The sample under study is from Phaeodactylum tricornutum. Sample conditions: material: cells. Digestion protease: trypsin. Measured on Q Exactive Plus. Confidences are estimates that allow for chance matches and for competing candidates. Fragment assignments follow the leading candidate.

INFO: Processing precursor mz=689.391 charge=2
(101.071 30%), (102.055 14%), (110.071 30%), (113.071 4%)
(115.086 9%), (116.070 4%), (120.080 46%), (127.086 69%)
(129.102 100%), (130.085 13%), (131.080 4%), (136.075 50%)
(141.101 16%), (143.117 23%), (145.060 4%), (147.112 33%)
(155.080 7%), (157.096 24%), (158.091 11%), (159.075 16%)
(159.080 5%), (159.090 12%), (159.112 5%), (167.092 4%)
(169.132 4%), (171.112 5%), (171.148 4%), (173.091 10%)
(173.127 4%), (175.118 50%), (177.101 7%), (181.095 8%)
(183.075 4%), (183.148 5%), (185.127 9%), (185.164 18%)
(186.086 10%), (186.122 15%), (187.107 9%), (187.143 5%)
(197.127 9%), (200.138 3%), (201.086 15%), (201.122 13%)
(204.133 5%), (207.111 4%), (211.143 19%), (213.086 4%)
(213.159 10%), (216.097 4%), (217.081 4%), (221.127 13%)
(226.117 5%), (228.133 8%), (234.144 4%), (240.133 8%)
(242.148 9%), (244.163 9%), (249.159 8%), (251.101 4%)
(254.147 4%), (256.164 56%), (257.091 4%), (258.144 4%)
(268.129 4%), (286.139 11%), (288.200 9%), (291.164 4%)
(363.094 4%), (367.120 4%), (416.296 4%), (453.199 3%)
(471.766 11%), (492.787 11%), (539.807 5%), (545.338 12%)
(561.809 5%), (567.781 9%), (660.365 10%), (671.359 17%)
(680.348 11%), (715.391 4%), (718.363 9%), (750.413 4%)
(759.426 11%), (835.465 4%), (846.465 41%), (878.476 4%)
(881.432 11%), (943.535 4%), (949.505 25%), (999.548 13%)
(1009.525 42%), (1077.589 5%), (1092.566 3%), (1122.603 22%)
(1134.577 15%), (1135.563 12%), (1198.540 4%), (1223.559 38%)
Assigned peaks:
- 147.112: y1 +K
- 416.296: y3 +LR
- 545.338: y4 +E
- 660.365: y5 +D
- 759.426: y6 +V
- 846.465: y7 +S
- 1009.525: y8 +Y
- 1122.603: y9 +L
- 561.809: y9^2
- 157.096: b2 +GV
- 256.164: b3 +V
- 130.085: y1-17
- 129.102: a2
- 102.055: Imm-E
- 136.075: Imm-Y
Top hit: GVVLYSVDELRK
Match confidence: near certain
Formula: C62H104N16O19
Monoisotopic mass: 1376.7664 Da
Matched intensity: 33%
Cleavages seen: 9 of 11
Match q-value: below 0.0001
From protein: Cytochrome b5 heme-binding domain-containing protein (PTTT1_LOCUS47413, A0A8J9TLS5)
Observed mass: 1376.767 Da
Order not fixed by the main ion series: G1-V2, L10-R11